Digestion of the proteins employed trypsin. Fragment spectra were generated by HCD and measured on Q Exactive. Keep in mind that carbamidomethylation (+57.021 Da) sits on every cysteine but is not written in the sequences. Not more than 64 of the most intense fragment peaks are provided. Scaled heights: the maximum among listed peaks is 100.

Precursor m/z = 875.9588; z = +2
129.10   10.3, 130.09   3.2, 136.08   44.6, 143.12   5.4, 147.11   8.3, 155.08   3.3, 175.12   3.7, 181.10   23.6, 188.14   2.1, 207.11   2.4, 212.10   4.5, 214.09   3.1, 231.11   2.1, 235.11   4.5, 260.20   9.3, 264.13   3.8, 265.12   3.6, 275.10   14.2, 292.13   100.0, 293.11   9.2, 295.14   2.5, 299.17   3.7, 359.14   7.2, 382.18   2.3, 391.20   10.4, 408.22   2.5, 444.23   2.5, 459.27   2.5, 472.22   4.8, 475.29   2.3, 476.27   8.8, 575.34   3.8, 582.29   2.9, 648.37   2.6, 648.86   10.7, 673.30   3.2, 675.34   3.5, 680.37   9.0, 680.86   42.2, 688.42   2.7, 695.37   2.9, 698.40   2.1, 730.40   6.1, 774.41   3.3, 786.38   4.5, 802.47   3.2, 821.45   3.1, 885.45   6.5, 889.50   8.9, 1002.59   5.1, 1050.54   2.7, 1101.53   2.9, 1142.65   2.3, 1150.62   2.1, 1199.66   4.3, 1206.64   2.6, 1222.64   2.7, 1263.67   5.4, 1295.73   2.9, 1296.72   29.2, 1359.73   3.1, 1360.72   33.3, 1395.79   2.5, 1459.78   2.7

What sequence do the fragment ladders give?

For precursor m/z 875.9588 and charge 2+: neutral mass 1749.903 Da.

y ladder (C-terminus first), start = water + proton (19.018):
y1 147.11: +128.09 = K
y2 260.20: +113.09 = L/I
y4 476.27: +216.07 = a gap that could be D + T, or E + S
y5 575.34: +99.07 = V
y6 688.42: +113.08 = L/I
y7 802.47: +114.05 = N
y8 889.50: +87.03 = S
y9 1002.59: +113.09 = L/I
y11 1206.64: +204.05 = a gap that could be G + M(+15.99)
y12 1263.67: +57.03 = G
y13 1360.72: +97.05 = P
y14 1459.78: +99.06 = V
Remainder from the last y ion to MH+: 291.13 = a gap that could be Q + Y

From the N-terminus, the b series, with one proton (1.007) as its origin:
b2 292.13: +291.12 = a gap that could be Q + Y
b3 391.20: +99.07 = V

Sequence with mass gaps: {291.12}VPG{204.05}LSNLV{216.07}LK. Each L may be isoleucine.

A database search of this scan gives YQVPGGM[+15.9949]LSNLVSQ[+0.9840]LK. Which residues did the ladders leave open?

291.12 = YQ (calculated 291.122)
204.05 = GM[+15.9949] (calculated 204.057)
216.07 = SQ[+0.9840] (calculated 216.075)
Its calculated mass is 1749.897 Da, and the precursor gives 1749.903.

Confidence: 95%
Assigned peaks: 129.10 y1-H2O; 130.09 y1-NH3; 136.08 immonium Y; 147.11 y1; 155.08 internal-PG; 212.10 internal-PGG; 260.20 y2; 264.13 a2; 275.10 b2-NH3; 292.13 b2; 359.14 internal-PGGM[+15.9949]; 391.20 b3; 472.22 internal-PGGM[+15.9949]L; 476.27 y4; 575.34 y5; 648.86 y13-CH4SO²⁺; 680.86 y13²⁺; 688.42 y6; 698.40 y14-CH4SO²⁺; 730.40 y14²⁺; 802.47 y7; 885.45 b9-CH4SO; 889.50 y8; 1002.59 y9; 1142.65 y11-CH4SO; 1199.66 y12-CH4SO; 1206.64 y11; 1263.67 y12; 1296.72 y13-CH4SO; 1360.72 y13; 1395.79 y14-CH4SO; 1459.78 y14